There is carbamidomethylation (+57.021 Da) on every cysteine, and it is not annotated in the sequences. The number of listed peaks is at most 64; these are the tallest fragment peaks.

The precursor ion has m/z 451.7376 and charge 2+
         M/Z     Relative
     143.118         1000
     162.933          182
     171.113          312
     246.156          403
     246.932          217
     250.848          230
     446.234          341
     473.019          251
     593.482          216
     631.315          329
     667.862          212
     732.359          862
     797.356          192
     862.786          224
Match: GLTGQAEAR
Certainty: 99%
PTMs: none | Chemical formula: C36H63N13O14 | Explained intensity: 65% | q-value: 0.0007 | Organism: Homo sapiens | Order not shown by the fragments: G1-L2, G4-Q5, A6-E7, A8-R9
Fragment ions:
a2: 143.118
y7: 732.359
y2: 246.156
y4: 446.234
y6: 631.315
b2: 171.113

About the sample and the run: In terms of species, the sample is from Homo sapiens. Enzyme used for proteolysis: trypsin. Acquisition: HCD on Q Exactive.